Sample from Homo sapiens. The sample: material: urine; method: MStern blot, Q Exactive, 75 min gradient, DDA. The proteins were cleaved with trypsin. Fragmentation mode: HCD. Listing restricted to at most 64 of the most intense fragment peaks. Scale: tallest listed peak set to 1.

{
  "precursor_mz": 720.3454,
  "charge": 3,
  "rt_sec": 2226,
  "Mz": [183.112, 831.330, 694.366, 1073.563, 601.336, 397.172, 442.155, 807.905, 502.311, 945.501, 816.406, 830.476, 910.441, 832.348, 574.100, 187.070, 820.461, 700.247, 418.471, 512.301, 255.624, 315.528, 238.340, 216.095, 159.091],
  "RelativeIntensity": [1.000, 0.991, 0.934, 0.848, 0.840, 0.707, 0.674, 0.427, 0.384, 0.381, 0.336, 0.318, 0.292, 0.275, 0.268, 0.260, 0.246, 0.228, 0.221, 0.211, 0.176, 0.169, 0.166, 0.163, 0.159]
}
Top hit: (-17.03)-QVEGMEDWKQDSQLQKAR
Chance of being right: 0.99
Modifications: cyclisation to pyroglutamate on the N-terminus | Chemical formula: C91H143N27O32S | Mass error: +1.4 ppm | From protein: Zinc-alpha-2-glycoprotein (AZGP1, P25311) | Residues: 76-93 | Protein's organism: Homo sapiens | Order not fixed by the main ion series: Q1-E3, E6-D7, S12-L14, Q15-R18
Fragment assignments: 159.091 [Imm-W], 183.112 [a2], 187.070 [int(EG)], 216.095 [int(SQ)], 397.172 [b4], 502.311 [y4], 601.336 [y10^2], 694.366 [y11^2], 807.905 [y13-NH3^2], 816.406 [y13^2], 830.476 [y7], 910.441 [y15^2], 945.501 [y8], 1073.563 [y9]